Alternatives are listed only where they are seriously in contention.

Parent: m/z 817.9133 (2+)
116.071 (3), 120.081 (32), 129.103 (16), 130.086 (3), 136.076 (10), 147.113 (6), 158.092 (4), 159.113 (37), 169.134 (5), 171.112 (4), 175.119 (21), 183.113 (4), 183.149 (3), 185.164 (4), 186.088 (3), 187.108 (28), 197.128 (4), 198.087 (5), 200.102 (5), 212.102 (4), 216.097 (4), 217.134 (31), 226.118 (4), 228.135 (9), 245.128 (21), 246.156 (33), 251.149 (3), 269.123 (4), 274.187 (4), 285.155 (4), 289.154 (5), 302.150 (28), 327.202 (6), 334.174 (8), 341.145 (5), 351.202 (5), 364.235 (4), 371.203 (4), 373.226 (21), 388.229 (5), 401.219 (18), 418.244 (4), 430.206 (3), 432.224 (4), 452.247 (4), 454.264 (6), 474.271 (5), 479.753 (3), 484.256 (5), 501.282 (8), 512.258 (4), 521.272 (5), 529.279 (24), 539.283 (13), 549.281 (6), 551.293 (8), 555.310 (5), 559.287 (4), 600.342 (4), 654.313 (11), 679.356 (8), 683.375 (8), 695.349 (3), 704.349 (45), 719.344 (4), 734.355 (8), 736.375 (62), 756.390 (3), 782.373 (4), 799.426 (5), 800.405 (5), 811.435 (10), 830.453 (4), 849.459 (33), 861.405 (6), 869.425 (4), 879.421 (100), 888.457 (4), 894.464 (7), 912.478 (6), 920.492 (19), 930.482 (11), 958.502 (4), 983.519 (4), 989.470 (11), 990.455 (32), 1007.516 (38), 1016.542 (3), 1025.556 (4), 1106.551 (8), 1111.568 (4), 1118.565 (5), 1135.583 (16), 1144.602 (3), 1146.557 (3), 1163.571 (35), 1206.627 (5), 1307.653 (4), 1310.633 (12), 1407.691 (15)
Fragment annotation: 879.421 = y8, 704.349 = y13 2+, 1163.571 = y11, 120.081 = immonium F, 990.455 = y9-NH3, 302.150 = PFG internal, 529.279 = b6, 401.219 = GVPF internal, 129.103 = y1-H2O, 1407.691 = y13, 539.283 = y5, 1310.633 = y12, 654.313 = y6, 989.470 = y9-H2O, 228.135 = b3, 1106.551 = y10, 334.174 = y3-NH3, 501.282 = a6, 147.113 = y1, 861.405 = y8-H2O, 521.272 = y5-H2O, 351.202 = y3, 341.145 = PQD internal, 452.247 = y4, 432.224 = FGVQ internal, 285.155 = GVQ internal, 782.373 = y7, 130.086 = y1-NH3, 695.349 = y13-H2O 2+
Best candidate: AGVPFGVQPQDSTGFK (confidence 99%)
Elemental formula: C74H111N19O23; Monoisotopic mass: 1633.8100 Da; Cleavages seen: 11 of 15; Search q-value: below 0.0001; From protein: Acyl-CoA dehydrogenase (FRAAL3464, Q0RK51); Protein positions: 85-100; Residues the ladder does not order: A1-V3, V7-Q8, G14-F15
Likely co-fragmented peptide: SVFPTKLDGAQTAQSAIGQYNVR, 3+, precursor 817.76. Ions: 175.119 = y1, 187.108 = b2, 274.187 = y2, 388.229 = y3, 551.293 = y4, 679.356 = y5, 736.375 = y6, 849.459 = y7, 920.492 = y8, 1016.542 = b10, 1135.583 = y10, 1144.602 = b11, 1206.627 = y11

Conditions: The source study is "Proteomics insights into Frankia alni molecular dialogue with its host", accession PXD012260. The sample originates from Frankia alni ACN14a. The sample: strain: ACN14a. Proteolysis was carried out with trypsin. The mass spectrometer was Q Exactive.